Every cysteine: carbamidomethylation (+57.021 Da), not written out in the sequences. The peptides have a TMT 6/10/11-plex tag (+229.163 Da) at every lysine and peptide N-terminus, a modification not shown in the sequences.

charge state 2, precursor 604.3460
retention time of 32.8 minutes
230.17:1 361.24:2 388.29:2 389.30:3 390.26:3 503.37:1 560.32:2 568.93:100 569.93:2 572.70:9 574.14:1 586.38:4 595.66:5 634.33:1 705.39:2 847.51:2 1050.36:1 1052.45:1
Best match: MAAANGSK - 0.90
PTMs: only the fixed ones; Molecular formula: C45[13C]8H92N12[15N]2O15S; Theoretical neutral mass: 1206.6796 Da; Error: -1.8 ppm; Explained intensity: 1%; Bond coverage: 1 of 7; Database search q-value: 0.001; Protein match: Poly(rC)-binding protein 4 (Pcbp4, P57724); Taxon: Mus musculus
Fragment assignments:
b1: 361.24

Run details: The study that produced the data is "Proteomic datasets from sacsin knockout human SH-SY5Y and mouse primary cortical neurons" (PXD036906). The specimen is from Mus musculus. Proteolytic enzyme: trypsin. Spectra were acquired by CID fragmentation. MS2 resolution: low (0.5 m/z tolerance).